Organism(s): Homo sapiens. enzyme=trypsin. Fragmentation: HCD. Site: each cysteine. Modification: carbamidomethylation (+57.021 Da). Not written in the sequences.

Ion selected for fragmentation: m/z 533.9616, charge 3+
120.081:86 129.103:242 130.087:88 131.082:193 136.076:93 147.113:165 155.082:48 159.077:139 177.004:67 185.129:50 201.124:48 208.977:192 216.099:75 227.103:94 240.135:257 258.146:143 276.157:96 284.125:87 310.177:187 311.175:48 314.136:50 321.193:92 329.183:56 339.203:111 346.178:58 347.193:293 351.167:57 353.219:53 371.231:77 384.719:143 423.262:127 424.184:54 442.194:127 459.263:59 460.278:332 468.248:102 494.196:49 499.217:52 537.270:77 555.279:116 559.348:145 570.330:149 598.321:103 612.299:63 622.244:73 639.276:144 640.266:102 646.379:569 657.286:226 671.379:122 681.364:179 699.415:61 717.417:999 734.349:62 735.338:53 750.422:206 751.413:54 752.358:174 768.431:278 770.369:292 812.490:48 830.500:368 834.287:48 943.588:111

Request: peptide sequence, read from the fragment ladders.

Neutral precursor mass: 1598.863 Da, from m/z 533.9616 at charge 3+.

From the C-terminus, the y series, with water plus one proton (19.018) as its origin:
y1 147.113: +128.095 = K
y2 276.157: +129.044 = E
y3 347.193: +71.036 = A
y4 460.278: +113.085 = L/I
y5 559.348: +99.070 = V
y6 646.379: +87.031 = S
y7 717.417: +71.038 = A
y8 830.500: +113.083 = L/I
y9 943.588: +113.088 = L/I
Intact peptide (MH+) less the final y ion: 656.28 = an unread stretch

b series from the N-terminal end, starting value H+ (1.007):
b2 159.077: +158.070 = a gap, perhaps A + S, or G + T
b3 216.099: +57.022 = G
b5 442.194: +226.095 = a gap, perhaps E + P
b7 657.286: +215.092 = a gap, perhaps N + T, or Q + S
b8 770.369: +113.083 = L/I

Sequence with mass gaps: <gap 158.070>G<gap 226.095><gap 215.092>LLASVLAEK. Any L could be I.

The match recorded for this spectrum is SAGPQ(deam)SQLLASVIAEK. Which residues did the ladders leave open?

Gap 158.070 -> SA (158.069)
Gap 226.095 -> PQ(deam) (226.095)
Gap 215.092 -> SQ (215.091)
Its calculated mass is 1598.852 Da, and the precursor gives 1598.863.

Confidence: fairly confident
Explained peaks:
147.113,y1
276.157,y2
347.193,y3
460.278,y4
559.348,y5
646.379,y6
717.417,y7
830.500,y8
943.588,y9
159.077,b2
216.099,b3
442.194,b5
657.286,b7
770.369,b8
129.103,y1-H2O
130.087,y1-NH3
258.146,y2-H2O
329.183,y3-H2O
812.490,y8-H2O
424.184,b5-H2O
639.276,b7-H2O
640.266,b7-NH3
752.358,b8-H2O
131.082,a2
155.082,GP internal
185.129,LA internal
227.103,PQ(deam) internal
284.125,GPQ(deam) internal
314.136,PQ(deam)S internal
371.231,LASV internal
555.279,PQ(deam)SQL internal